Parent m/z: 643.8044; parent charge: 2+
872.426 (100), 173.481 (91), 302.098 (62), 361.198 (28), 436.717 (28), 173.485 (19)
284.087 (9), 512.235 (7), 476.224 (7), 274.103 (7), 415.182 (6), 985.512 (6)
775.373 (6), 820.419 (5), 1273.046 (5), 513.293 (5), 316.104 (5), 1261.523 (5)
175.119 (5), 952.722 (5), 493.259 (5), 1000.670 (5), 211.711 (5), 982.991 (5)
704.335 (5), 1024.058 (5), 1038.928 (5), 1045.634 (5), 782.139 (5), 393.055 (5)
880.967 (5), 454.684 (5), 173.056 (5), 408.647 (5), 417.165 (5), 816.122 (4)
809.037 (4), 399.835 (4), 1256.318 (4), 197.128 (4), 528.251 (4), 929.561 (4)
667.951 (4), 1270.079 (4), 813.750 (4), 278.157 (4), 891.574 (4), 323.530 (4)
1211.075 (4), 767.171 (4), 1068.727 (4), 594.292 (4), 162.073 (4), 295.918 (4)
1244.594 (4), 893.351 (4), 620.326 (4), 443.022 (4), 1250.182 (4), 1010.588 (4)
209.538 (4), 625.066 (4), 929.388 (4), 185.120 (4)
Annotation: 173.056: b(2), 175.119: y(1), 274.103: a(3), 284.087: b(3)-H2O, 302.098: b(3), 361.198: y(2), 415.182: b(4), 436.717: y(7)^2, 476.224: y(3), 493.259: y(8)^2, 512.235: b(5), 704.335: y(5), 775.373: y(6), 872.426: y(7), 985.512: y(8)
Possible identities:
1. DGELPAEVDWR (0.99)
Modified residues: none
Molecular formula: C56H83N15O20
Calculated monoisotopic mass: 1285.5939 Da
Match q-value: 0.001
Protein match: Peptidase C1A papain C-terminal domain-containing protein (CHLRE_08g358522v5, A8JID7)
Protein positions: 374-384
Specificity: one end was not made by the enzyme
Residues the ladder does not order: D1-G2, E7-V8

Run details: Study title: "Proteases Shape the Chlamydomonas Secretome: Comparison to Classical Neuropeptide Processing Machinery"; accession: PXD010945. Biological source: Chlamydomonas reinhardtii. The protease used was trypsin. Which instrument and fragmentation? Orbitrap Fusion and HCD.